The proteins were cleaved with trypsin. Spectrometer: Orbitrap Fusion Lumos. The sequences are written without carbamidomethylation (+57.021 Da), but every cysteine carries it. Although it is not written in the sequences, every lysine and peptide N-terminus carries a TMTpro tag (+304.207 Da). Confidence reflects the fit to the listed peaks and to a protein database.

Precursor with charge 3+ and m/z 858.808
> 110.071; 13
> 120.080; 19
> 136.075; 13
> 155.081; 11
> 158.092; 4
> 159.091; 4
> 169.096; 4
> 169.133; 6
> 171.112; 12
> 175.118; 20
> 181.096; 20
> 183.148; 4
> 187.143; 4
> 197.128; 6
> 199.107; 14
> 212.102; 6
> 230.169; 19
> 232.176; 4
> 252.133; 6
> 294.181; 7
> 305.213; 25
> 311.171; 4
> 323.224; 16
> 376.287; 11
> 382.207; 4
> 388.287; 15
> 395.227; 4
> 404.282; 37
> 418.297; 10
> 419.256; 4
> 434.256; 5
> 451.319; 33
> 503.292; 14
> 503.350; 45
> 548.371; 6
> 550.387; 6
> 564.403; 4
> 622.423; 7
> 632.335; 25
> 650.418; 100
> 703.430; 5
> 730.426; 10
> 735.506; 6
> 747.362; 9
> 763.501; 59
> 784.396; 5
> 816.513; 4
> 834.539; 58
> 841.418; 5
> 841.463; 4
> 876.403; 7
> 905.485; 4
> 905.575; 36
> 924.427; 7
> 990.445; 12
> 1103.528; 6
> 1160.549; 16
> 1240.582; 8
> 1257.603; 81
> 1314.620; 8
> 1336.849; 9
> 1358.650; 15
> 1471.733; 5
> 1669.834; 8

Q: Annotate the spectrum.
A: 120.08 (immonium F), 155.08 (int. PG), 158.09 (y1-NH3), 169.10 (int. AP), 171.11 (int. GL), 175.12 (y1), 181.10 (int. PT-H2O), 199.11 (int. PT), 305.21 (cleaved tag), 376.29 (a1), 382.21 (int. PGLN), 404.28 (b1), 503.29 (y4), 503.35 (b2), 622.42 (a3), 632.34 (y5), 650.42 (b3), 735.51 (a4), 747.36 (y6), 763.50 (b4), 834.54 (b5), 876.40 (y7), 905.58 (b6), 990.45 (y8), 1103.53 (y9), 1160.55 (y10), 1240.58 (y11-NH3), 1257.60 (y11), 1358.65 (y12), 1471.73 (y13), 1669.83 (y15)

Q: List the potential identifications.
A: VVFIAAPTITPGLNEDESLQR
Match confidence: confident, 99%

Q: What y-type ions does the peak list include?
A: y1, y4, y5, y6, y7, y8, y9, y10, y11, y12, y13 and y15.